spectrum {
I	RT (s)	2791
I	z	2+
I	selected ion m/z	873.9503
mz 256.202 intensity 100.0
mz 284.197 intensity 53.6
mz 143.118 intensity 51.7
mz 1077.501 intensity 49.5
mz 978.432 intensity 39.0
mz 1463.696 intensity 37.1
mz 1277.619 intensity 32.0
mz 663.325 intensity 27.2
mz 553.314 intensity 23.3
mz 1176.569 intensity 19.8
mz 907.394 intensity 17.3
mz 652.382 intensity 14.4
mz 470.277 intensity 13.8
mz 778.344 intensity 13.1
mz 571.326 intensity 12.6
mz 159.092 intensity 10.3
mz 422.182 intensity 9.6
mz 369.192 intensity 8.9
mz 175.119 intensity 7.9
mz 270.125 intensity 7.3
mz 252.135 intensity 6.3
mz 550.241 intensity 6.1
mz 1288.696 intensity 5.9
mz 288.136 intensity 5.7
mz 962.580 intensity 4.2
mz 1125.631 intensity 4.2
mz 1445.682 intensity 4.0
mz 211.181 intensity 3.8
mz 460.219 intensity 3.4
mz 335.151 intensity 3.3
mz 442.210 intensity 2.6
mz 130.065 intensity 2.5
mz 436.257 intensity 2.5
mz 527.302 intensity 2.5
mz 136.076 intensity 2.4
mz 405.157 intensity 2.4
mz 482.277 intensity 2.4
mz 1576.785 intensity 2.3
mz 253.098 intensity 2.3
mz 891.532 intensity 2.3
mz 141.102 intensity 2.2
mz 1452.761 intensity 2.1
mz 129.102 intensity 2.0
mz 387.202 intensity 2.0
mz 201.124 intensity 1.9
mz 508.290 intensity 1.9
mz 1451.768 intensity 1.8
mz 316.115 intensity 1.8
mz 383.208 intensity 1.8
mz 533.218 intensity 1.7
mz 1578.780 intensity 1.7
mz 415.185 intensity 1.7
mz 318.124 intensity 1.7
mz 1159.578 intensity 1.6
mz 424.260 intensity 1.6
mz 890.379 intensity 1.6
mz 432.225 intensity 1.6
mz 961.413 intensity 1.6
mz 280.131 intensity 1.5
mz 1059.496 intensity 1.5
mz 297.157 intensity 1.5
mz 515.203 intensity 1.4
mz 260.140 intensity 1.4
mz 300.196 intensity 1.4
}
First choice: [Carbamidomethyl]-LLWTVVAEDIQSC[Carbamidomethyl]R
Conf.: 0.85
Alternative assignments: anything else [0.15]
Modifications: carbamidomethylation on the N-terminus and carbamidomethylation on C13
Theoretical neutral mass: 1745.8771 Da
Explained intensity: 87%
Bonds covered: 12 of 13
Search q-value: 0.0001
Fragment assignments:
175.119	y1
335.151	y2
422.182	y3
550.241	y4
663.325	y5
907.394	y7
978.432	y8
1077.501	y9
1176.569	y10
1277.619	y11
1463.696	y12
1576.785	y13
284.197	b2
470.277	b3
571.326	b4
318.124	y2-NH3
405.157	y3-NH3
533.218	y4-NH3
961.413	y8-NH3
1059.496	y9-H2O
1445.682	y12-H2O
553.314	b4-H2O
652.382	b5-H2O
143.118	a1
256.202	a2
201.124	internal-TV
260.140	internal-WT-CO
270.125	internal-WT-H2O
288.136	internal-WT
316.115	internal-AED
369.192	internal-WTV-H2O
387.202	internal-WTV
415.185	internal-VAED
159.092	W immonium

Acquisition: Organism of origin: Sus scrofa domesticus. Protease for the digest: trypsin. MS instrument: Q Exactive HF | fragmentation: HCD.